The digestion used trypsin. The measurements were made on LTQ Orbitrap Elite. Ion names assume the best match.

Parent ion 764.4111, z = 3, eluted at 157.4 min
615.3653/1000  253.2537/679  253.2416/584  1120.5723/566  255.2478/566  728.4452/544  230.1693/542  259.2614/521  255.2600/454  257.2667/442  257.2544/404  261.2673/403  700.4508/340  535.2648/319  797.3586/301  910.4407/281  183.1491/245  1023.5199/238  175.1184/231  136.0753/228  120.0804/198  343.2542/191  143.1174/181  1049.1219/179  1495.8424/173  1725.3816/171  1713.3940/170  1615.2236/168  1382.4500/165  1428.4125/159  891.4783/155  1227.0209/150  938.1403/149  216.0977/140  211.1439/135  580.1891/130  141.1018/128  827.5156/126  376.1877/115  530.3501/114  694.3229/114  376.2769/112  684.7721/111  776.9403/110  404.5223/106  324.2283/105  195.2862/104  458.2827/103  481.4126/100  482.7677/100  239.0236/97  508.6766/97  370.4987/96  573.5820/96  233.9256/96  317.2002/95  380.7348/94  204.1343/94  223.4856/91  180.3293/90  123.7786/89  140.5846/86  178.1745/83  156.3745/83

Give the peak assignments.
b4 615.3653
y9 1120.5723
b5 728.4452
tag ion 230.1693
a5 700.4508
y4 535.2648
y6 797.3586
y7 910.4407
y8 1023.5199
y1 175.1184
immonium F 120.0804
b6 827.5156
LFD internal 376.1877
a3 530.3501
PIL internal 324.2283
b1 317.2002

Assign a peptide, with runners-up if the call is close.
1. (+229.16)-SQIGIVSQEPILFDC(+57.02)SIR (0.99)

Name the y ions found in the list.
y1, y4, y6, y7, y8 and y9.

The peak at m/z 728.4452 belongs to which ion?
The m/z 728.4452 peak is b5, meaning the first 5 residues (SQIGI), charge 1+.